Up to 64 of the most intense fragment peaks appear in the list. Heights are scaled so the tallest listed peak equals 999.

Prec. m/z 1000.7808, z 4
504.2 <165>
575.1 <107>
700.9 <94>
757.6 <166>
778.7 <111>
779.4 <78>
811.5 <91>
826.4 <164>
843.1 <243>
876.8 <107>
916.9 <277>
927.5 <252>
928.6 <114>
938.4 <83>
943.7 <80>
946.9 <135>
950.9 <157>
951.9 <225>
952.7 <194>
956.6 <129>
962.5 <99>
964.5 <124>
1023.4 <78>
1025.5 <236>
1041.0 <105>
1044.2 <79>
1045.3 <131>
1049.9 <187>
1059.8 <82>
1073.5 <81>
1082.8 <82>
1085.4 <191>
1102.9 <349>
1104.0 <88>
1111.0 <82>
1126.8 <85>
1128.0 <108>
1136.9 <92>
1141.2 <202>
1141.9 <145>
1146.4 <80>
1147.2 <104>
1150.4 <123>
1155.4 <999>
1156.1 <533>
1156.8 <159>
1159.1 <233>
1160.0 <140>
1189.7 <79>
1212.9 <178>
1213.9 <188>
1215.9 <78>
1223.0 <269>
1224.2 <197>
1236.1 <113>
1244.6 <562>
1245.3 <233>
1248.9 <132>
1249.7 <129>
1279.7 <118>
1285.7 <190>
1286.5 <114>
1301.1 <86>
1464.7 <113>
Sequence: YRGVNPTQGVISQLGLIDSVAFKPSIANFTSDYQSVK
Confidence in the match: 0.90
Error: +5.0 ppm
Explained intensity: 31%
Backbone bonds with an ion: 11 of 36
From protein: Uncharacterized protein (mhp493, Q600G2)
Residues: 34-70
Measured neutral mass: 3999.094 Da
Residues whose order the peaks leave open: Y1-Q13, S19-V20, F22-K23, P24-F29, S31-V36
Assigned peaks: 700.9 b_13++, 757.6 b_14++, 826.4 y_7+, 927.5 y_8+, 928.6 y_8+ isotope, 956.6 b_18++ or b_9-NH3+, 1045.3 y_19++, 1049.9 b_20++, 1085.4 b_21++, 1102.9 y_20++, 1159.1 y_21++ or b_22++, 1213.9 b_23-H2O++, 1215.9 y_22++, 1223.0 b_23++, 1244.6 y_23++, 1285.7 b_36+++, 1301.1 y_24++

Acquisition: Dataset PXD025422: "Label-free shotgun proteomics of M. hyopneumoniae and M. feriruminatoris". Organisms in this study: Mesomycoplasma hyopneumoniae 232 and Mycoplasma feriruminatoris. Experimental condition: strain: 232; material: cells; medium: Hayflick medium without glucose with 0.5% sodium pyruvate; time: 48 h growth. For digestion, trypsin was used. Spectra were recorded on LTQ Orbitrap Velos using CID fragmentation. The fragment scans are low resolution (about ±0.5 m/z).